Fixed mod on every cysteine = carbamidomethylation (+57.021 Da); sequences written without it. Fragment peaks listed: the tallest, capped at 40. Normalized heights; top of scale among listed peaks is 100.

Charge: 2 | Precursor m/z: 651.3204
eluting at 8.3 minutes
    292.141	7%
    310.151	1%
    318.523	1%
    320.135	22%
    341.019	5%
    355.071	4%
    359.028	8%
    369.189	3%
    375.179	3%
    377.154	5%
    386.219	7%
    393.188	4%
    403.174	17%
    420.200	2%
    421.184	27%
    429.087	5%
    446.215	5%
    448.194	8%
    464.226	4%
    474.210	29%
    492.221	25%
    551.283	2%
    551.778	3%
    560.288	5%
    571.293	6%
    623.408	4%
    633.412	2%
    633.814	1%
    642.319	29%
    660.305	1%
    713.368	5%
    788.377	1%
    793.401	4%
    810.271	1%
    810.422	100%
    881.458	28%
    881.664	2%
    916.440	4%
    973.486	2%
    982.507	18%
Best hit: [Gln->pyro-Glu]-QAHTAPAAGQPNR
Certainty: 99%
Modified residues: cyclisation to pyroglutamate on the N-terminus; Precursor mass error: -0.8 ppm; Cleavages seen: 9 of 12; Source protein: Uncharacterized protein (MXAN_4293, Q1D4F5); Residues: 77-89; Organism: Myxococcus xanthus; Neutral mass: 1300.626 Da
Peak identities:
  386.219 y3
  571.293 y5
  713.368 y7
  810.422 y8
  881.458 y9
  982.507 y10
  560.288 y11(2+)
  320.135 b3
  421.184 b4
  492.221 b5
  660.305 b7
  788.377 b9
  916.440 b10
  369.189 y3-NH3
  793.401 y8-NH3
  551.283 y11-H2O(2+)
  551.778 y11-NH3(2+)
  403.174 b4-H2O
  474.210 b5-H2O
  292.141 a3
  393.188 a4
  464.226 a5
  310.151 internal AHT

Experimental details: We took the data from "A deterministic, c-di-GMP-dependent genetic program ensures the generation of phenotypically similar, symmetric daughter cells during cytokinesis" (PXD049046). Source organism: Myxococcus xanthus. Recorded for this sample: material: cells; treatment: biotin 100 µM and cephalexin 35 µg/ml; time: 4 h; medium: 1% CTT liquid medium; extract: streptavidin enrichment of biotinylated proteins, on-bead tryptic digest. Protease: trypsin. Instrument: Orbitrap Exploris 480 (fragmentation by HCD).